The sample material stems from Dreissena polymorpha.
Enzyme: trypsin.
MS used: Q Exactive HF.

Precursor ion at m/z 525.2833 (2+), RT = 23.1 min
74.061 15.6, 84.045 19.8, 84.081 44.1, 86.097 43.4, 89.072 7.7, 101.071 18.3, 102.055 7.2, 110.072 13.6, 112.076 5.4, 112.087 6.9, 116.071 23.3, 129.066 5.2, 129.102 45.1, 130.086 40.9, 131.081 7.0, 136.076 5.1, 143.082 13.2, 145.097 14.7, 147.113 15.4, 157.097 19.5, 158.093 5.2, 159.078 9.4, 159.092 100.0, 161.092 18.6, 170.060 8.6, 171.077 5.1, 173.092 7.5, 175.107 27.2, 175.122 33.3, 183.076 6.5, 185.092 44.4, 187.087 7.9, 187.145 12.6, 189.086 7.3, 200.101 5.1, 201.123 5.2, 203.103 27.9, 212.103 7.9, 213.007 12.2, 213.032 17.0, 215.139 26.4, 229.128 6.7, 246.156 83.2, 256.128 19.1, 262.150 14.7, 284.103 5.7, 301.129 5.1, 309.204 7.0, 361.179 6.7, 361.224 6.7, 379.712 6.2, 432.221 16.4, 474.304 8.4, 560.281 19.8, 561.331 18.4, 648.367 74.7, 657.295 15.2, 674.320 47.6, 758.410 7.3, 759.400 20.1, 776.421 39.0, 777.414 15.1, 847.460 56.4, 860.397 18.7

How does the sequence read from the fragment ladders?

The precursor, m/z 525.2833 with charge state 2+, has neutral mass 1048.552 Da.

y series, read from the C-terminus, beginning at water plus a proton (19.018):
y2 262.150: +243.132 = a gap that may be D + K, or R + S (this step gives no order)
y3 361.224: +99.074 = V
y4 474.304: +113.080 = L/I
y5 561.331: +87.027 = S
y6 648.367: +87.036 = S
y7 776.421: +128.054 = Q
y8 847.460: +71.039 = A
Interval from the last y ion to the full peptide (MH+): 202.10 = possibly T + T

These singly charged ions give only part of the sequence: [202.10]AQSSLV[243.132]. L = Leu or Ile.

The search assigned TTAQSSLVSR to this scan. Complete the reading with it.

The gap of 202.10 is TT, calculated 202.095.
The gap of 243.132 is SR, calculated 243.133.
The peptide's calculated mass is 1048.551 Da.

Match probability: 99%
Matched peaks: a1 at 74.06, Imm-Q-NH3 at 84.05, Imm-L/I at 86.10, Imm-Q at 101.07, Imm-R-NH3 at 112.09, y1-NH3 at 158.09, a2 at 175.11, b2-H2O at 185.09, b2 at 203.10, b3-H2O at 256.13, y2 at 262.15, y3 at 361.22, y7-H2O^2 at 379.71, y4 at 474.30, y5 at 561.33, y6 at 648.37, y7-H2O at 758.41, y7-NH3 at 759.40, y7 at 776.42, y8 at 847.46